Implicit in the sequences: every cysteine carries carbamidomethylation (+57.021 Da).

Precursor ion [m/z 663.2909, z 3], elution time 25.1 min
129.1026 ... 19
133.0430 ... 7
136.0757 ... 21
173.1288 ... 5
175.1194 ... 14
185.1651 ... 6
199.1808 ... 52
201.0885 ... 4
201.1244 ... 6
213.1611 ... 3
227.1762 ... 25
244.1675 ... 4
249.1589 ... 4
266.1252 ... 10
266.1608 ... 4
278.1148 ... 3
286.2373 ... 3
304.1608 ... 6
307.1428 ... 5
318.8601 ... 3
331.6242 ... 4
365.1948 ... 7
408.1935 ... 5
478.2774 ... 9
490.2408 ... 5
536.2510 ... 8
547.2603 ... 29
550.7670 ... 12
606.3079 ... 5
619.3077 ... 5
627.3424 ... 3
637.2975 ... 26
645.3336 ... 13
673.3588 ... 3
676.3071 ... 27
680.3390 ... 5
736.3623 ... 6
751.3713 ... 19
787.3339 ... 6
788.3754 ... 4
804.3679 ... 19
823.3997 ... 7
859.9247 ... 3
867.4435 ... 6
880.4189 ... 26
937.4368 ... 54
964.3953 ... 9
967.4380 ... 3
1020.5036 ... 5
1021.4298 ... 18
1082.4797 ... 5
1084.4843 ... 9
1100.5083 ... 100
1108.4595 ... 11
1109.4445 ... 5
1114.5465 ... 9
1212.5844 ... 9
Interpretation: AGHVLSDAESGCQEGWER
Posterior probability: 99%
Modified residues: only the fixed ones
Calculated mass: 1986.8490 Da
Mass error: +0.9 ppm
Explained intensity: 33%
Bonds covered: 14 of 17
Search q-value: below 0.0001
From protein: Secretory phospholipase A2 receptor (PLA2R1, Q13018)
Protein's organism: Homo sapiens
Assigned peaks:
C(cam) immonium 133.0430
y1 175.1194
b3 266.1252
y2 304.1608
b4 365.1948
b5 478.2774
y3 490.2408
y4 547.2603
y5 676.3071
b7 680.3390
b8 751.3713
y6-NH3 787.3339
y6 804.3679
b9 880.4189
y7 964.3953
b10 967.4380
y8 1021.4298
y9 1108.4595
Further peaks fit a co-eluting peptide: IIYGGSVTGATCK [z=2] - b2 227.1762, y2 307.1428, y3 408.1935, y5 536.2510, y6 637.2975, y7 736.3623, y8 823.3997, y10 937.4368, y11 1100.5083

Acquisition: Sample: Homo sapiens. The sample was digested using trypsin.